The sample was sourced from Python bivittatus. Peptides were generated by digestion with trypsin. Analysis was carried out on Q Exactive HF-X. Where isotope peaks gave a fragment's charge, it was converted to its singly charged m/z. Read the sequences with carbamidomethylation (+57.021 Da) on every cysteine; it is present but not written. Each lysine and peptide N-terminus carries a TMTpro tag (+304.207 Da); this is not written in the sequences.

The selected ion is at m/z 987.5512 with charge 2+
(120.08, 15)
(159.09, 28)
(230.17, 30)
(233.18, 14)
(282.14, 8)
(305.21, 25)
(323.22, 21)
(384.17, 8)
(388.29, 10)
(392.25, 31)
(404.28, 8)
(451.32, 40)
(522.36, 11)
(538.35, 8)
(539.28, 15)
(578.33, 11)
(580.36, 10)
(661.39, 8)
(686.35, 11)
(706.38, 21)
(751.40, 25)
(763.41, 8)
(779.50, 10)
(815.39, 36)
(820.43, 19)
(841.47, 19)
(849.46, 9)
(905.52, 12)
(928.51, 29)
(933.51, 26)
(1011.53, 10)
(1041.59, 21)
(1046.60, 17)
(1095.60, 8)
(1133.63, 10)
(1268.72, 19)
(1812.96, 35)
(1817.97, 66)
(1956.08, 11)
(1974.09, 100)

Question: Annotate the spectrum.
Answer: 120.08 is F immonium, 159.09 is W immonium, 305.21 is intact tag, 392.25 is b1, 451.32 is y1, 578.33 is b2, 580.36 is y2, 706.38 is b3, 763.41 is b4, 820.43 is b5, 841.47 is y5, 905.52 is a6, 928.51 is y6, 933.51 is b6, 1041.59 is y7, 1046.60 is b7, 1133.63 is b8, 1268.72 is y10, 1974.09 is p

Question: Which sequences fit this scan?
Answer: SWQGGILSGGFEK
Confidence in the match: high, 99%

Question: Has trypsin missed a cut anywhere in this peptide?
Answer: None.

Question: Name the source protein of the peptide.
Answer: Pyruvate dehydrogenase phosphatase regulatory subunit, mitochondrial (PDPR, A0A9F2R8W8), residues 295 to 307.